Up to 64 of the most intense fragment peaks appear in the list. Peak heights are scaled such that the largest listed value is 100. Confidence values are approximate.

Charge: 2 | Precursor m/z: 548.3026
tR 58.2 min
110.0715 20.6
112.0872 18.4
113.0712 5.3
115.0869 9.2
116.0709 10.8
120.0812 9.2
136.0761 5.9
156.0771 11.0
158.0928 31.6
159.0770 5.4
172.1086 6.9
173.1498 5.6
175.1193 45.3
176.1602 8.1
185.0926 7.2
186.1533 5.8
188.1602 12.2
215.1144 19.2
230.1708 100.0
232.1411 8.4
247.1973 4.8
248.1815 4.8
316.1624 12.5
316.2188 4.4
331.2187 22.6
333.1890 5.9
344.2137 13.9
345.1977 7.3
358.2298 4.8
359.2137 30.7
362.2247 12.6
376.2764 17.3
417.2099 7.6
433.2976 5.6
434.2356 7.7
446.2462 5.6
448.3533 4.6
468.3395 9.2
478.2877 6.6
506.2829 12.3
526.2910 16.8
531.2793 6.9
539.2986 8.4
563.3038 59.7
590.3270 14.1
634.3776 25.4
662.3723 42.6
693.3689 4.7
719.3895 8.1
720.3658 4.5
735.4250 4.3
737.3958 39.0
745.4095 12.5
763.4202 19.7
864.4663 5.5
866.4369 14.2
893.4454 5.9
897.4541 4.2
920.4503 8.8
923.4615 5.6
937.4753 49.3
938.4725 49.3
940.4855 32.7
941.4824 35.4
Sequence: (+229.16)-EFGVTTGR (0.99)
Monoisotopic mass: 1094.5923 Da | Error: -1.5 ppm | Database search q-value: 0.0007 | Protein match: Adenylosuccinate synthetase (ADE12, P80210) | Residues the ladder does not order: none
Fragment assignments: immonium R-NH3 112.0872, immonium F 120.0812, y1-NH3 158.0928, internal TG 159.0770, y1 175.1193, y2-NH3 215.1144, cleaved tag 230.1708, y2 232.1411, y3-NH3 316.1624, a1 331.2187, y3 333.1890, b1 359.2137, y4-NH3 417.2099, y4 434.2356, a2 478.2877, b2 506.2829, precursor-H2O²⁺ 539.2986, b3 563.3038, y6 590.3270, a4 634.3776, b4 662.3723, y7-H2O 719.3895, y7-NH3 720.3658, a5 735.4250, y7 737.3958, b5-H2O 745.4095, b5 763.4202, b6 864.4663

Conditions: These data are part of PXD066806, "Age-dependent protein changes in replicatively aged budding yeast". The sample under study is from Saccharomyces cerevisiae. Recorded for this sample: strain: BY4743 (diploid); material: isolated nuclei. The digest was prepared with trypsin. Instrument = Q Exactive.